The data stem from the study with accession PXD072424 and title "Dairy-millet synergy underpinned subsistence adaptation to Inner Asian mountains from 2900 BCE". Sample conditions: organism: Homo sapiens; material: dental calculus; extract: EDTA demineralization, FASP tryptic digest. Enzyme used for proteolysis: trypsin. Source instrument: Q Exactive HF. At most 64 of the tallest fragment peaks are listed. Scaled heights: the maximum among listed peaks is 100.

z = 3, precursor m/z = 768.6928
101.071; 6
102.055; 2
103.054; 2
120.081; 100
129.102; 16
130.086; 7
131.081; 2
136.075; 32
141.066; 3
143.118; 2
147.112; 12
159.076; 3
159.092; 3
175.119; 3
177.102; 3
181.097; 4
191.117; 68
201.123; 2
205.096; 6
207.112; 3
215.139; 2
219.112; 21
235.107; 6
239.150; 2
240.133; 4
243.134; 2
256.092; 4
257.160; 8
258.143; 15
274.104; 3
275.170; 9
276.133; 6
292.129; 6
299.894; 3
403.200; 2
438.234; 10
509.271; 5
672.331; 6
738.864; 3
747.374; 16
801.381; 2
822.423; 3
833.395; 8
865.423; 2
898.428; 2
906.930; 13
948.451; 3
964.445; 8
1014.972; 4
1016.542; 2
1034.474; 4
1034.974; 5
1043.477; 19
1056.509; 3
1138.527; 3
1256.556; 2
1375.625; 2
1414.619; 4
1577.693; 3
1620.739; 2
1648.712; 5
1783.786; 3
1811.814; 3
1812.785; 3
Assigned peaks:
147.112 → y(1)
275.170 → y(2)
438.234 → y(3)
509.271 → y(4)
672.331 → y(5)
801.381 → y(6)
948.451 → y(7)
747.374 → y(11)^2
833.395 → y(13)^2
906.930 → y(14)^2
964.445 → y(15)^2
1014.972 → y(16)^2
1043.477 → y(17)^2
219.112 → b(2)
276.133 → b(3)
129.102 → y(1)-18
130.086 → y(1)-17
257.160 → y(2)-18
258.143 → y(2)-17
738.864 → y(11)-17^2
1034.474 → y(17)-18^2
1034.974 → y(17)-17^2
191.117 → a(2)
131.081 → internal GT-28
141.066 → internal GT-18
159.076 → internal GT
177.102 → internal FG-28
205.096 → internal FG
207.112 → internal YA-28
215.139 → internal LE-28
235.107 → internal YA
243.134 → internal LE
256.092 → internal GTD-18
274.104 → internal GTD
292.129 → internal YQ
101.071 → imm Q
102.055 → imm E
120.081 → imm F
136.075 → imm Y
Possible identities:
1) AFGTDFGDFRLEFEYAYQK	99%
Modified residues: none; Formula: C109H146N24O32; Calculated monoisotopic mass: 2303.0535 Da; Precursor mass error: +1.3 ppm; Share of listed intensity explained: 87%; Bonds covered: 13 of 18; Stretches of unproven order: A1-F2, G7-D8, F9-E12